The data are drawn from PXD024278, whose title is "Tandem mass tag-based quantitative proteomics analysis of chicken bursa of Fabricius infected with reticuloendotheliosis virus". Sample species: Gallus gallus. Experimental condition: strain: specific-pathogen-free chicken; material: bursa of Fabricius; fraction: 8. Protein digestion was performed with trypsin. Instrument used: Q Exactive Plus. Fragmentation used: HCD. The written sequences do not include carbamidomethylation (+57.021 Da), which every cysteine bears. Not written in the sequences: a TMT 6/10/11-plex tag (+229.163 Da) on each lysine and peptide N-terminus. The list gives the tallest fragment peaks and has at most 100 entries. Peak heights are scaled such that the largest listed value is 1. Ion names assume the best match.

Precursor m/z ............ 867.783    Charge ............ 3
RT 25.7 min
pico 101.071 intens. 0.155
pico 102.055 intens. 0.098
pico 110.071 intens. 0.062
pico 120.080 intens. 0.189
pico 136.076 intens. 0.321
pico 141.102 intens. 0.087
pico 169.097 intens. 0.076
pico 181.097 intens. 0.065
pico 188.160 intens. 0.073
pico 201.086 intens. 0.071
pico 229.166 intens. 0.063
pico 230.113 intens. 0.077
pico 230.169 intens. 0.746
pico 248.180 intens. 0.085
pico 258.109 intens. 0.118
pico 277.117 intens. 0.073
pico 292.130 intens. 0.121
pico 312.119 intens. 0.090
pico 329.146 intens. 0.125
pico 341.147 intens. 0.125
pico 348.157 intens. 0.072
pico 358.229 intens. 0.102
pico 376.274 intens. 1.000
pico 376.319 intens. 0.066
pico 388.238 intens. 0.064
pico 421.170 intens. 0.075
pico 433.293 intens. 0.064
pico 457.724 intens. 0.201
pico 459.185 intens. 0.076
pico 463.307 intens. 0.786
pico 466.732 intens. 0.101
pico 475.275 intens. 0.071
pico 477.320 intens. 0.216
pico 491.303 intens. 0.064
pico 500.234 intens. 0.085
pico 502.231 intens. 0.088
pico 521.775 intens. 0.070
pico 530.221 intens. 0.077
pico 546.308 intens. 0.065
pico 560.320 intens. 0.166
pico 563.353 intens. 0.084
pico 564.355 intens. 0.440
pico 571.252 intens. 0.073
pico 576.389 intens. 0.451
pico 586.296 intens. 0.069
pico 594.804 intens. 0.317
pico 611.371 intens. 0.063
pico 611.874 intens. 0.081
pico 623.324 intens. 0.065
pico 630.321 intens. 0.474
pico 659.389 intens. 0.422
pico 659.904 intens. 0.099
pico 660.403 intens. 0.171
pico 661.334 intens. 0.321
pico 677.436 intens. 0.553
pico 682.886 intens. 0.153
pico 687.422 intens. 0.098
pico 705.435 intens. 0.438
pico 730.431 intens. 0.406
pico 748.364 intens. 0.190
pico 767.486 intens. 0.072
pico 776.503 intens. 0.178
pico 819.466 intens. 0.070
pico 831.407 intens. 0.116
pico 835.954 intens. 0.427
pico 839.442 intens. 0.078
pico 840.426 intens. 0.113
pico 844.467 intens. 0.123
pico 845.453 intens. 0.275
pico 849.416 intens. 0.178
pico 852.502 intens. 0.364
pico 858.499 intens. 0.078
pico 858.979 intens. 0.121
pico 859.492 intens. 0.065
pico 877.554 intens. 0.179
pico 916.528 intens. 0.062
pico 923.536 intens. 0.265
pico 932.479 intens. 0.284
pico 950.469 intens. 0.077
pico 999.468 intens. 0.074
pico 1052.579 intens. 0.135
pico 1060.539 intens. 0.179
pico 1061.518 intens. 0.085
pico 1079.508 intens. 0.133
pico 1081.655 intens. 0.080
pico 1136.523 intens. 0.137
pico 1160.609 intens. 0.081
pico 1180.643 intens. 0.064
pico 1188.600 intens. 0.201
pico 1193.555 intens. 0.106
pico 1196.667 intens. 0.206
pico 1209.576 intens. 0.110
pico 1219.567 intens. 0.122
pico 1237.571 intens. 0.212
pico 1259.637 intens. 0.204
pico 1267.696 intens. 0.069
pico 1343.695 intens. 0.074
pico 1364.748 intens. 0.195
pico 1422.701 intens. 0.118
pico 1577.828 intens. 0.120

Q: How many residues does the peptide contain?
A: 22 residues in total.

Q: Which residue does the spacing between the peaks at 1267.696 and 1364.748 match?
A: The observed gap, 97.052, agrees with the residue mass of proline (P), 97.053.

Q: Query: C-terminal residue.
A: Lysine, i.e. K.

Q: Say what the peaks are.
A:
376.274 → y1
477.320 → y2
564.355 → y3
677.436 → y4
776.503 → y5
877.554 → y6
1081.655 → y8
1196.667 → y9
1267.696 → y10
1364.748 → y11
682.886 → y11(2+)
388.238 → b2
475.275 → b3
546.308 → b4
661.334 → b5
748.364 → b6
849.416 → b7
950.469 → b8
1079.508 → b9
1136.523 → b10
1237.571 → b11
660.403 → y4-NH3
831.407 → b7-H2O
1219.567 → b11-H2O
1209.576 → a11
230.113 → int ASA
341.147 → int PADG
421.170 → int DGFT
102.055 → Imm-E
120.080 → Imm-F
230.169 → intact tag

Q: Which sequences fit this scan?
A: SASADSTTEGTPADGFTVLSTK - confident, 99%